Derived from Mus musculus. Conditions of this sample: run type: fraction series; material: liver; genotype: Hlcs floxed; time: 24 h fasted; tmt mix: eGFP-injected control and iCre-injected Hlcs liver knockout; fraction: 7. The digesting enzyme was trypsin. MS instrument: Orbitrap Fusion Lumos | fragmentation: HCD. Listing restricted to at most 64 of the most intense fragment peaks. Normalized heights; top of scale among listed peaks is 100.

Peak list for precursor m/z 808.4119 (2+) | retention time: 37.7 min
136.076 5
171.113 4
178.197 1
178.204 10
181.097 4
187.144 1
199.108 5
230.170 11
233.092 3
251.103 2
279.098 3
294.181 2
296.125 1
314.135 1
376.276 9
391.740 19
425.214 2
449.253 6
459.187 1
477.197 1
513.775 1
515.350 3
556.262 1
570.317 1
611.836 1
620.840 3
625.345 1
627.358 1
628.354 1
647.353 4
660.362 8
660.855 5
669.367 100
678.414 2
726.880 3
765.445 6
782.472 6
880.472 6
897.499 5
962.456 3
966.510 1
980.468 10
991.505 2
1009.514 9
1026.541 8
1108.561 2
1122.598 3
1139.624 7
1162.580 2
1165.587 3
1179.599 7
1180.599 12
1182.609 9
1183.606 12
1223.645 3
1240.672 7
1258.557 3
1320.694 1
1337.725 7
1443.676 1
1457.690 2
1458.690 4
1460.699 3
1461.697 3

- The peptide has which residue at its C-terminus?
  Lysine, i.e. K.

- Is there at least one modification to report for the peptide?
  Yes. Modification(s): a TMT 6/10/11-plex tag on K11.

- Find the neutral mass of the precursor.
  It comes to 1614.809 Da, via (m/z − 1.00728) × 2.

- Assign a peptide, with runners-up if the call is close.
  YDPTIEDSYRK[+229.1629]
Posterior probability: 0.99
Lower-ranked matches: none

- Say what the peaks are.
  y9^2+ = 669.367; tag ion = 230.170; y1 = 376.276; y6-17 = 1009.514; y9-18^2+ = 660.362; y6 = 1026.541; y9 = 1337.725; y7 = 1139.624; y8 = 1240.672; y5-17 = 880.472; y4-17 = 765.445; y5^2+ = 449.253; y4 = 782.472; Imm-Y = 136.076; internal PT = 199.108; y5 = 897.499; y9-17^2+ = 660.855; internal PT-18 = 181.097; internal PT-28 = 171.113; y8^2+ = 620.840; y7-17 = 1122.598; y10^2+ = 726.880; y2-17 = 515.350; b2 = 279.098; y8-17 = 1223.645; a2 = 251.103; y3-17 = 678.414; y6^2+ = 513.775; b4-18 = 459.187; internal PTIED = 556.262; b4 = 477.197; y7^2+ = 570.317; y8-18^2+ = 611.836; y9-17 = 1320.694; internal DPT = 314.135; internal DPT-18 = 296.125

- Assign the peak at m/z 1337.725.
  m/z 1337.725, ion y9, the last 9 residues (PTIEDSYRK), charge 1+.